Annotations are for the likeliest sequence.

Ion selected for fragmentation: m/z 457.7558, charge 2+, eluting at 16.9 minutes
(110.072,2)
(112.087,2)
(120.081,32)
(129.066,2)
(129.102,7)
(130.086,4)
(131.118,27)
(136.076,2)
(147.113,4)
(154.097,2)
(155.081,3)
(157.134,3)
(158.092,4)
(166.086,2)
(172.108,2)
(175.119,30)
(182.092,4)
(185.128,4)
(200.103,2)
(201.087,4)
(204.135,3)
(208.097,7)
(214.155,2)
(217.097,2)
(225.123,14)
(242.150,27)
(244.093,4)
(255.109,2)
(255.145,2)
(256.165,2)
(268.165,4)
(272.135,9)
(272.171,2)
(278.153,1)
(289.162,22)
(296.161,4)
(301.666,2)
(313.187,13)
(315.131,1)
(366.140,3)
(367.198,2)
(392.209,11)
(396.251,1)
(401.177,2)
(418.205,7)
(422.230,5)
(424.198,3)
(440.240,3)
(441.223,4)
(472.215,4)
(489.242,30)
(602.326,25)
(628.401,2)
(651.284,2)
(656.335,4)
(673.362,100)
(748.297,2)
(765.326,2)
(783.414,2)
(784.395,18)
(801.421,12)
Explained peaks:
* 175.119 = y1 +R
* 289.162 = y2 +N
* 418.205 = y3 +E
* 489.242 = y4 +A
* 602.326 = y5 +I
* 301.666 = y5²⁺
* 673.362 = y6 +A
* 801.421 = y7 +Q
* 242.150 = b2 +IQ
* 313.187 = b3 +A
* 158.092 = y1-NH3
* 272.135 = y2-NH3
* 401.177 = y3-NH3
* 472.215 = y4-NH3
* 656.335 = y6-NH3
* 783.414 = y7-H2O
* 784.395 = y7-NH3
* 392.209 = y7-H2O²⁺
* 225.123 = b2-NH3
* 296.161 = b3-NH3
* 214.155 = a2
* 157.134 = int AI-CO
* 172.108 = int QA-CO
* 185.128 = int AI
* 200.103 = int QA
* 201.087 = int AE
* 244.093 = int EN
* 256.165 = int AIA
* 315.131 = int AEN
* 112.087 = immonium R-NH3
Proposed peptide: IQAIAENR 0.99
Modified residues: none; Precursor error: -1.2 ppm; Cleavages seen: 7 of 7; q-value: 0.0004; Protein: Lactotransferrin (LTF, P02788); Residues the ladder does not order: none

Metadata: Origin (species): Homo sapiens. Experimental condition: material: sputum. The protein sample was treated with trypsin for digestion. MS/MS acquired on Q Exactive HF.